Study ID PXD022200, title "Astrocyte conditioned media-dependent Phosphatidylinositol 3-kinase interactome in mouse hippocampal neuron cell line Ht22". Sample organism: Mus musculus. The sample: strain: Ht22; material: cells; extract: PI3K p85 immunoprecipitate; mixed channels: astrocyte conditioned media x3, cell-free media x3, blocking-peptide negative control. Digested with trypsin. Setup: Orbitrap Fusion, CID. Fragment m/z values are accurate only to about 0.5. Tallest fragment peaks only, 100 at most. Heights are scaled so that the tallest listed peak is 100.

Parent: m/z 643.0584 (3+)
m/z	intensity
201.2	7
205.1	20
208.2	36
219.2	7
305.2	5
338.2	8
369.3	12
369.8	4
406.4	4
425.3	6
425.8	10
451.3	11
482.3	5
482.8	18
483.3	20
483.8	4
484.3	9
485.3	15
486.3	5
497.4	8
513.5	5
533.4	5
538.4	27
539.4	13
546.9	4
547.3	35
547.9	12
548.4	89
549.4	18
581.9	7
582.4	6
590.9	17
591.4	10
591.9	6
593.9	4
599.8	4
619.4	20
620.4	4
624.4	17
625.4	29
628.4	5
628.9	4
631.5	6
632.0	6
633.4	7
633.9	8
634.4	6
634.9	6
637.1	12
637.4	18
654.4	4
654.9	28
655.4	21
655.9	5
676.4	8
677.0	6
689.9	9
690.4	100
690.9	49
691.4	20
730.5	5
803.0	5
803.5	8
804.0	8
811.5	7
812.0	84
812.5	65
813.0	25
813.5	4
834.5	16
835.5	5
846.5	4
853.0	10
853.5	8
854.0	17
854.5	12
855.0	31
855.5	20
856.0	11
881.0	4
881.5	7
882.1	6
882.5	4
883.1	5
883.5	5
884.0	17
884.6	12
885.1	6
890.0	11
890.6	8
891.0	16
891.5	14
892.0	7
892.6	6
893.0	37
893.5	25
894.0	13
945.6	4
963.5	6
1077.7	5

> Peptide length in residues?
Number of residues: 9.

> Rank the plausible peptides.
1. [iTRAQ8plex]-K[iTRAQ8plex]LNESQAPK[iTRAQ8plex] | very high, 99%

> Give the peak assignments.
369.3  b1²⁺
425.8  b2²⁺
451.3  y1
482.3  y6²⁺
538.4  b4-H2O²⁺
547.3  b4²⁺
548.4  y2
549.4  y2 13C
590.9  b5²⁺
619.4  y3
620.4  y3 13C
637.4  precursor-H2O³⁺
654.9  b6²⁺
690.4  b7²⁺
834.5  y5
835.5  y5 13C
963.5  y6
1077.7  y7